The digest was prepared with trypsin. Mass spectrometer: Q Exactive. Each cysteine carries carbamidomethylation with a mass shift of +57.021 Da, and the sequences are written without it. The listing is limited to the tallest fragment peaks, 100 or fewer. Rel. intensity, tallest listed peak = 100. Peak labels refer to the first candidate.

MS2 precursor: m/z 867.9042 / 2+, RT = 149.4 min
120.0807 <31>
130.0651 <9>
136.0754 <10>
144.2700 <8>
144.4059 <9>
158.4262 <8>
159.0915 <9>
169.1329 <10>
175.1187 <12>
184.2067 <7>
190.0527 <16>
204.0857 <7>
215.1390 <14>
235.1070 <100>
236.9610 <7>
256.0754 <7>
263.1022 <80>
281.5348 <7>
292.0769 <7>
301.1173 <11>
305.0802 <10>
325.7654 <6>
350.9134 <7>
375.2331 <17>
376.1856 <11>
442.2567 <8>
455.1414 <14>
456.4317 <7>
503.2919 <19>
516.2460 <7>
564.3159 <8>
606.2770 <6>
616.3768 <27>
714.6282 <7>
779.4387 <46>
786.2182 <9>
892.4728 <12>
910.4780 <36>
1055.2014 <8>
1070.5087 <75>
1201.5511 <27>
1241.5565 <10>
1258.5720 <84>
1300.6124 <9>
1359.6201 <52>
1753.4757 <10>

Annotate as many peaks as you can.
- y1, 175.1187
- y3, 375.2331
- y4, 503.2919
- y5, 616.3768
- y6, 779.4387
- y7, 910.4780
- y8, 1070.5087
- y9, 1201.5511
- y10, 1258.5720
- y11, 1359.6201
- b2, 263.1022
- b3, 376.1856
- y7-H2O, 892.4728
- b5-H2O, 516.2460
- a2, 235.1070
- int. LT, 215.1390
- int. MC, 292.0769
- int. CMY, 455.1414
- F immonium, 120.0807
- Y immonium, 136.0754

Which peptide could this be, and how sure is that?
1) DFLTGMCMYLQSLR (very strong)